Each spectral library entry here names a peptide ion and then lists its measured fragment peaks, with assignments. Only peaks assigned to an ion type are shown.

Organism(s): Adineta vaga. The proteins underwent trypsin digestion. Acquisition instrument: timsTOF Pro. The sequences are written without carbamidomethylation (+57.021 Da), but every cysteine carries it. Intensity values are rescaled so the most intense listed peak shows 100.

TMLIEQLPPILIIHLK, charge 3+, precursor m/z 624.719
205.099 11 a2
233.094 19 b2
346.179 22 b3
371.195 37 internal-IEQ
397.258 17 y3
459.267 18 b4
484.275 14 internal-LIEQ
510.344 16 y4
522.354 100 y9^2
560.310 16 a5
588.313 9 b5
642.925 13 y11^2
647.452 23 internal-PPILII
687.452 18 internal-PILIIH
716.368 22 b6
736.509 57 y6
829.448 13 b7
849.592 13 y7
946.646 71 y8
1043.691 42 y9
1156.791 19 y10
ID confidence: 99%

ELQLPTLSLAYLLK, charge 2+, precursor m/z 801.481
243.134 12 b2
353.183 57 b3-H2O
371.192 85 b3
466.264 7 b4-H2O
484.279 25 b4
536.346 9 y4
559.846 26 y10^2
583.344 19 internal-PTLSLA
607.385 6 y5
616.387 11 y11^2
616.892 16 y11^2 isotope
671.412 8 y12-H2O^2
720.466 11 y6
792.966 11 parent-NH3^2
807.490 26 y7
882.491 5 b8
920.583 18 y8
1118.682 100 y10
1231.763 6 y11
ID confidence: 99%

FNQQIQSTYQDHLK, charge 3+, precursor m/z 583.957
373.152 27 b3-NH3
494.266 24 y4-H2O
518.238 100 b4
551.275 30 y9-H2O^2
551.768 83 y9-NH3^2
616.820 35 y10^2
631.325 54 b5
640.343 63 y5
735.867 64 y12-H2O^2
801.887 32 y13^2
803.405 69 y6
904.459 22 y7
973.473 24 y8-H2O
991.478 40 y8
1102.522 25 y9-NH3
ID confidence: 99%

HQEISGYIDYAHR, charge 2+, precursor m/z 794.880
266.120 100 b2
383.216 21 y3
395.169 41 b3
480.257 20 a4
508.256 76 b4
546.278 80 y4
661.302 18 y5
717.344 25 y12-H2O^2
726.347 42 y12^2
774.390 52 y6
786.362 33 parent-NH3^2
797.370 25 b7-H2O
994.480 30 y8
1081.512 49 y9
1194.601 34 y10
1434.678 27 y12-NH3
ID confidence: 99%

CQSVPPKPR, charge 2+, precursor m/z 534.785
272.072 5 b2-NH3
272.167 5 y2
289.096 5 b2
297.689 5 y5^2
358.118 6 b3-H2O
359.105 3 b3-NH3
376.128 6 b3
400.264 2 y3
445.760 2 y8-H2O^2
446.260 2 y8-NH3^2
457.188 6 b4-H2O
497.322 8 y4
594.373 100 y5
693.445 8 y6
780.472 32 y7
891.507 5 y8-NH3
908.533 2 y8
ID confidence: 99%

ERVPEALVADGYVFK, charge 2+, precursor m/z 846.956
277.156 80 y2-NH3
393.250 44 y3
611.316 35 b5
613.337 100 y5
682.350 22 b6
700.365 53 b13^2
711.343 75 y6-NH3
782.427 32 y14^2
795.443 21 b7
837.949 87 parent-H2O^2
894.502 34 b8
1080.568 61 b10
1137.595 31 b11
1300.659 38 b12
ID confidence: 99%